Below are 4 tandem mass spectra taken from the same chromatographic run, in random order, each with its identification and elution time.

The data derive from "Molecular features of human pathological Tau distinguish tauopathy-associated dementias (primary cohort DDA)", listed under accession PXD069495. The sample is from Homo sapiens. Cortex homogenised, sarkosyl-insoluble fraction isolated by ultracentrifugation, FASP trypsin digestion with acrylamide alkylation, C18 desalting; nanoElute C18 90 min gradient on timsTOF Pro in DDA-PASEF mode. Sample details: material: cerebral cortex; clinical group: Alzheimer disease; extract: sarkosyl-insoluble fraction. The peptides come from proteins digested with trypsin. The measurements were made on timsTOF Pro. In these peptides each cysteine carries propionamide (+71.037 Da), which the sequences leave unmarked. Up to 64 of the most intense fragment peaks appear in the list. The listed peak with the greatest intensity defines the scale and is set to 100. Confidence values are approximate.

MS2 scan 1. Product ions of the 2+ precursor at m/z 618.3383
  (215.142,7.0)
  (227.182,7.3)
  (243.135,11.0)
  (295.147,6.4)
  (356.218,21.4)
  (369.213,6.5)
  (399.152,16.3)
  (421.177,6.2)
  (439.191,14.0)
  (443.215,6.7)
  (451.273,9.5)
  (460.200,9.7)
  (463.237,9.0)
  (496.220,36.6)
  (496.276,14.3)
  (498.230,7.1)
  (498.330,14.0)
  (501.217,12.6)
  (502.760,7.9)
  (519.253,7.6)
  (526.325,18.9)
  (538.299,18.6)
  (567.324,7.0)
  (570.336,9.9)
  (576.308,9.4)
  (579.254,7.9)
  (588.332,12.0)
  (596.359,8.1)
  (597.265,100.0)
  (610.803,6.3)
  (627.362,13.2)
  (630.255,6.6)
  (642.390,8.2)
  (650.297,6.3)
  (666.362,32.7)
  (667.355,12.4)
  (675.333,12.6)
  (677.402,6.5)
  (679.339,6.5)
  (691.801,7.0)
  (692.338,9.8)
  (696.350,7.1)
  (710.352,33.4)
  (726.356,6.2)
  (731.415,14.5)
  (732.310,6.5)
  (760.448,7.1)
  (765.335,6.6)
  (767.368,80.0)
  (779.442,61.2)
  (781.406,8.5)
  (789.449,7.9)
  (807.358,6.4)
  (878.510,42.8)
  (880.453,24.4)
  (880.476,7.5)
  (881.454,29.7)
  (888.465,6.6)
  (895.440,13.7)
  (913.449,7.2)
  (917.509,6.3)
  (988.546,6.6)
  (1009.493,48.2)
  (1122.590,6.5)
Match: LLELGITGPEGH [99%]
Ion assignments: 215.14 internal IT, 243.14 internal LE, 356.22 b3, 369.21 internal ITGP, 421.18 y4-18, 439.19 y4, 496.22 y5, 498.33 a5, 526.33 b5, 579.25 y6-18, 597.27 y6, 692.34 y7-18, 710.35 y7, 767.37 y8, 880.45 y9, 1009.49 y10, 1122.59 y11
Eluted at 63.7 min

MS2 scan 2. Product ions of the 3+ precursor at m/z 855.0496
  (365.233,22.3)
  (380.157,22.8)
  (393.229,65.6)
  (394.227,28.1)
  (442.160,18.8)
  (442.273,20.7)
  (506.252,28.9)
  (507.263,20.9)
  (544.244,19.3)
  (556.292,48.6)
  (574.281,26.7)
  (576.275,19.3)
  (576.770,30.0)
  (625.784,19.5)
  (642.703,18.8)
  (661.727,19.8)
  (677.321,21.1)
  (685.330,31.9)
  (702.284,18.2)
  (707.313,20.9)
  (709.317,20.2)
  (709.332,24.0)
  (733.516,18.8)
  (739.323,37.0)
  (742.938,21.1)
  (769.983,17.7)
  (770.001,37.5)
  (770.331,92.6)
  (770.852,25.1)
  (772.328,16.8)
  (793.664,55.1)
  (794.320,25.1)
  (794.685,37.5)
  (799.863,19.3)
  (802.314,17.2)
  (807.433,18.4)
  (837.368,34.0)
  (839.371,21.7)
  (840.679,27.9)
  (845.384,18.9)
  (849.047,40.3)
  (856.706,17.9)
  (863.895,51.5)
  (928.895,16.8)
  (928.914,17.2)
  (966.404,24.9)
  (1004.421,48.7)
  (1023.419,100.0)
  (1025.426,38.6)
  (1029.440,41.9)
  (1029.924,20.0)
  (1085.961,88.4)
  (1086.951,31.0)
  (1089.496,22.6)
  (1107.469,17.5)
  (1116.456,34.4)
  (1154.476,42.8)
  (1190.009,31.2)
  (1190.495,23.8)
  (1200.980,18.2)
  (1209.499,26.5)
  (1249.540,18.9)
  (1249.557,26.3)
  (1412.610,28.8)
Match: AIAHYEQSADYYKGEESN(+0.98)SSANK [90%]
Ion assignments: 393.23 b4, 442.16 internal DYY, 506.25 y5, 556.29 b5, 685.33 b6, 739.32 y13(2+), 770.85 b13(2+), 837.37 y8, 849.05 precursor-18(3+), 863.90 b15(2+), 966.40 y9, 1004.42 y18(2+), 1023.42 y10, 1029.44 b18(2+), 1085.96 y19(2+), 1107.47 b20-18(2+), 1116.46 b20(2+), 1154.48 y20(2+), 1190.01 y21(2+), 1249.54 b11, 1412.61 b12
Eluted at 27.9 min

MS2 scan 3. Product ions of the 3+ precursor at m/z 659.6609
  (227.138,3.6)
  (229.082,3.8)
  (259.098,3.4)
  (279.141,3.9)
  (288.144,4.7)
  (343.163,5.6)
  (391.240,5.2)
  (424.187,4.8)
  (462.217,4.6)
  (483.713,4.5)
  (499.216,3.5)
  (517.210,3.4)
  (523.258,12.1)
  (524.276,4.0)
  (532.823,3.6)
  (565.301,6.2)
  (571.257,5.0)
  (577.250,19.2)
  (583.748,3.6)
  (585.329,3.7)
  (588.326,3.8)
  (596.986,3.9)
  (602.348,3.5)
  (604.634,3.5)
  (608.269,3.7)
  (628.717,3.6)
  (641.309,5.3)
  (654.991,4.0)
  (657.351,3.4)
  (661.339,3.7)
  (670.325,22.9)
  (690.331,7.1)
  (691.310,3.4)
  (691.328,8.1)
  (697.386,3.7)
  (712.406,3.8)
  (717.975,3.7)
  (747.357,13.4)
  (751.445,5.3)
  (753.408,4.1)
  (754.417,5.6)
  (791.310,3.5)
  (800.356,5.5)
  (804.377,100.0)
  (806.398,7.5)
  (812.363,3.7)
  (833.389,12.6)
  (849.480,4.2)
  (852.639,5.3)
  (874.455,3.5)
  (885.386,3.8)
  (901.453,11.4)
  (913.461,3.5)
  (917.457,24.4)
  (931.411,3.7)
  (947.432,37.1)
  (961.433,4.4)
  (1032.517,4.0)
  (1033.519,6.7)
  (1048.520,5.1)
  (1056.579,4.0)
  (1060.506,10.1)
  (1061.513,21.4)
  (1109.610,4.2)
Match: FPYYVYNIIGGLDEEGK [99%]
Ion assignments: 343.16 internal GGLD, 424.19 internal PYY, 462.22 y4, 523.26 internal PYYV, 571.26 b4, 577.25 y5, 670.33 b5, 690.33 y6, 747.36 y7, 804.38 y8, 833.39 b6, 917.46 y9, 947.43 b7, 1032.52 a8, 1060.51 b8
Eluted at 96.9 min

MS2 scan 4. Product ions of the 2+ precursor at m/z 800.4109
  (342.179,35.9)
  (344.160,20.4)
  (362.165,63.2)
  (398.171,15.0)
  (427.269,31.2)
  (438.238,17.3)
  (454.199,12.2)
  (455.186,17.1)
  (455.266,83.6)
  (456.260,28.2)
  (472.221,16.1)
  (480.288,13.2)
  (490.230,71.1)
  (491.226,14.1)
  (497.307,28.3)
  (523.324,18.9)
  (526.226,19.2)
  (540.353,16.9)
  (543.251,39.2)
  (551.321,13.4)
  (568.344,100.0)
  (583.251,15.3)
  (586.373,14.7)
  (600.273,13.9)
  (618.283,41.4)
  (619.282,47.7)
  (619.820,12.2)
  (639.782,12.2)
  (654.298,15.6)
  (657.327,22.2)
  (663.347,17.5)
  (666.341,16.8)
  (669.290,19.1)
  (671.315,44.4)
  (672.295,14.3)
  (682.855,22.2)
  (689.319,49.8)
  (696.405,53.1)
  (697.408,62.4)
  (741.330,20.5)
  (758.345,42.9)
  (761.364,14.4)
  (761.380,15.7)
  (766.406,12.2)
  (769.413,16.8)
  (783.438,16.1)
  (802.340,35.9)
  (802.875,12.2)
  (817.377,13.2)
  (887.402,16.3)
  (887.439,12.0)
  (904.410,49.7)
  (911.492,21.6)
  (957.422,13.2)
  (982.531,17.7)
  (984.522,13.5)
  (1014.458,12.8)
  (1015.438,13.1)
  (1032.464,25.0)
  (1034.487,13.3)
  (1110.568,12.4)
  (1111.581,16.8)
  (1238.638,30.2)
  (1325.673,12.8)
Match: AAAQLLQSQAQQSGAQ [99%]
Ion assignments: 342.18 b4, 344.16 y4-18, 362.17 y4, 427.27 a5, 438.24 b5-17, 455.27 b5, 472.22 y5-18, 490.23 y5, 551.32 b6-17, 568.34 b6, 600.27 y6-18, 618.28 y6, 671.32 y7-18, 672.30 y7-17, 689.32 y7, 696.41 b7, 766.41 b8-17, 783.44 b8, 817.38 y8, 887.40 y9-17, 904.41 y9, 911.49 b9, 982.53 b10, 1014.46 y10-18, 1015.44 y10-17, 1032.46 y10, 1110.57 b11, 1111.58 b11+i, 1238.64 b12, 1325.67 b13
Eluted at 38.7 min